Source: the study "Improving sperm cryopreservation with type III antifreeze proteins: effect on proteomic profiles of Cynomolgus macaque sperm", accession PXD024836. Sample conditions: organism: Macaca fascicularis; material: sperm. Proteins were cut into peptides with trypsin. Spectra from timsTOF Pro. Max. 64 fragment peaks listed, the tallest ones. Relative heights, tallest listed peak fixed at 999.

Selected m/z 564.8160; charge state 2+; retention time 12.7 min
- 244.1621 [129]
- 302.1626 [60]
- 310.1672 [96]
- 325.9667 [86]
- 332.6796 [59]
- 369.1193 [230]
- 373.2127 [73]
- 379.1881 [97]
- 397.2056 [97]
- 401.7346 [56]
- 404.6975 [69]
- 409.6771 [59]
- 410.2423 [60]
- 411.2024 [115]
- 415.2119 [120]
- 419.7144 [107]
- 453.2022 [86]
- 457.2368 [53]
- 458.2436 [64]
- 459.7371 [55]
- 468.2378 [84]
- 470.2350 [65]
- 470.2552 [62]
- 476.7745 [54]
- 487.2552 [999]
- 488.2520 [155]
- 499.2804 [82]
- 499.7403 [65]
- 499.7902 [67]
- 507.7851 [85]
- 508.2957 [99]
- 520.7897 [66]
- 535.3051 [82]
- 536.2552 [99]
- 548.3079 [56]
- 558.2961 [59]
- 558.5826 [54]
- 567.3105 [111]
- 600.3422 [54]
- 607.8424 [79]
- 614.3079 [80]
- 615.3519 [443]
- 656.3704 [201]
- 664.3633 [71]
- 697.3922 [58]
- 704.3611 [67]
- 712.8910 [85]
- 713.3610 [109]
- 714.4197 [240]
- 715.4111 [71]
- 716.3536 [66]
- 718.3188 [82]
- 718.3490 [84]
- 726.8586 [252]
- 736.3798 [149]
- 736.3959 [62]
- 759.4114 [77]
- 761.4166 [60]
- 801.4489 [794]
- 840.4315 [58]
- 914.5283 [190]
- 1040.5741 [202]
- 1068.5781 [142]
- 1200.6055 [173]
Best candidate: (+42.01)-ATLSVKPSQR (confident)
Modifications: acetylation on the N-terminus | Elemental formula: C48H85N15O16 | Backbone bonds with an ion: 6 of 9 | Order taken from the database: P7-R10
Fragment assignments: b3-H2O at 310.1672, b4-H2O at 397.2056, b4 at 415.2119, y4-NH3 at 470.2350, y4 at 487.2552, y9-H2O 2+ at 499.2804, y9-NH3 2+ at 499.7902, y9 2+ at 508.2957, y5 at 615.3519, y6-NH3 at 697.3922, y6 at 714.4197, y7 at 801.4489, y8 at 914.5283